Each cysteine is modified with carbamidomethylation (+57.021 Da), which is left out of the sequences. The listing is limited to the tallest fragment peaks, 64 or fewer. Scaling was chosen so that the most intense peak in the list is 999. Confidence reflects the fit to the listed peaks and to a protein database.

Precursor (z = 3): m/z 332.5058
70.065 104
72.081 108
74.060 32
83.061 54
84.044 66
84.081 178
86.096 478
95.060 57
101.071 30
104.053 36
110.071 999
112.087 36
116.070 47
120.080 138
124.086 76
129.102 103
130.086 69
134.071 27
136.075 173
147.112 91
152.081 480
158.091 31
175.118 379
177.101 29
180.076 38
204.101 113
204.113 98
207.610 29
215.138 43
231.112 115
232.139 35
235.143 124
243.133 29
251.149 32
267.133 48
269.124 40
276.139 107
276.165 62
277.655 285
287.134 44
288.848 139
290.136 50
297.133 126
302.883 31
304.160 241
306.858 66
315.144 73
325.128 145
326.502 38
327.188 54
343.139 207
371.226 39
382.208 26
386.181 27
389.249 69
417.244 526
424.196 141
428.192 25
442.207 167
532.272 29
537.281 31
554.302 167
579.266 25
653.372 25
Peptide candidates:
1) [Acetyl]-HYVHLER 0.85
Modified residues: acetylation on the N-terminus; Molecular formula: C45H66N14O12; Monoisotopic mass: 994.4985 Da; Mass error: -2.9 ppm; Share of listed intensity explained: 68%; Backbone bonds with an ion: 6 of 6; From protein: Glycogen debranching enzyme (Agl, F8VPN4); Position in protein: 1488-1494; Measured neutral mass: 994.496 Da; Stretches of unproven order: none
Explained peaks: V immonium 72.08 | E-18 immonium 84.04 | L/I immonium 86.10 | H immonium 110.07 | R-17 immonium 112.09 | Y immonium 136.08 | a1 152.08 | y1-17 158.09 | y1 175.12 | b1 180.08 | LE-28 internal 215.14 | LE internal 243.13 | HL internal 251.15 | y4^2 277.66 | y2-17 287.13 | b4^2 290.14 | y2 304.16 | a2 315.14 | b2-18 325.13 | precursor-18^3 326.50 | y5^2 327.19 | b2 343.14 | y3 417.24 | b3-18 424.20 | b3 442.21 | y4-17 537.28 | y4 554.30 | b4 579.27 | y5 653.37

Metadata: The sample analysed here came from Mus musculus. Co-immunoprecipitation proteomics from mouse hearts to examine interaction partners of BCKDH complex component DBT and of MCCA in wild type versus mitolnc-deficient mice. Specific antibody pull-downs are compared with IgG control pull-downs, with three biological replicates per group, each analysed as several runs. Sample details: genotype: wild type; treatment: anti-DBT antibody pull-down. Protease: trypsin. Spectra were acquired by HCD fragmentation; the instrument was Q Exactive.